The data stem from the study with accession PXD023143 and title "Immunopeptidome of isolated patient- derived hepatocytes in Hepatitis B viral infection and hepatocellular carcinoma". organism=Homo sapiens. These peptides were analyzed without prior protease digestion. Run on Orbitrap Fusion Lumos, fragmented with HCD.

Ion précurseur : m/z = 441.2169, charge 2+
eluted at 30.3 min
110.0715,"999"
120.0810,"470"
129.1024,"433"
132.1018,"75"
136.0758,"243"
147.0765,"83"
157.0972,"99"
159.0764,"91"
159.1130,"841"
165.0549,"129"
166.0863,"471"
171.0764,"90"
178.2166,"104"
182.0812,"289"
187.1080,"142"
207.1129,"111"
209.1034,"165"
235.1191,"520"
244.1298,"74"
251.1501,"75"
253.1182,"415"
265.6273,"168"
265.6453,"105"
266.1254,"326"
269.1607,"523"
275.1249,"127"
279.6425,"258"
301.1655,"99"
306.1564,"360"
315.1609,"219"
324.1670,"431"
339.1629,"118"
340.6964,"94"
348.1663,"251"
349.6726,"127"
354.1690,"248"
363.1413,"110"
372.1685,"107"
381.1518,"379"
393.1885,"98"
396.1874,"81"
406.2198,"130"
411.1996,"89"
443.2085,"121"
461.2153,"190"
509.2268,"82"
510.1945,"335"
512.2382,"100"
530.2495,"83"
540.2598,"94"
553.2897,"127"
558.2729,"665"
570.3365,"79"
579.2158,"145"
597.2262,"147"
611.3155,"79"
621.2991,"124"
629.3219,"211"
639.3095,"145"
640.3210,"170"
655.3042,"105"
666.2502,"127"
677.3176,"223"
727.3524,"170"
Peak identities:
- 166.0863: y1 +F
- 253.1182: y2 +S
- 461.2153: y4 +HA
- 348.1663: y6(2+) +HP
- 187.1080: b2 +SV
- 324.1670: b3 +H
- 558.2729: b5 +PH
- 279.6425: b5(2+)
- 629.3219: b6 +A
- 315.1609: b6(2+)
- 443.2085: y4-18
- 677.3176: y6-18
- 339.1629: y6-18(2+)
- 306.1564: b3-18
- 349.6726: b7-18(2+)
- 159.1130: a2
- 159.0764: internal-AS
- 209.1034: internal-HA
- 235.1191: internal-HP
- 393.1885: internal-PHAS
- 110.0715: immonium H
- 120.0810: immonium F
First choice: SVHPHASF (high)
Modifications: none | Elemental formula: C40H56N12O11 | Precursor error: +0.1 ppm | Cleavages seen: 6 of 7 | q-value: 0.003 | Residues whose order the peaks leave open: S1-V2
Likely interfering peptide: HQDESSSFHHL (3+), giving y1 132.1018, b2 266.1254, y2 269.1607, b3 381.1518, y3 406.2198, b4 510.1945, y4 553.2897, b5 597.2262, y5 640.3210, y6 727.3524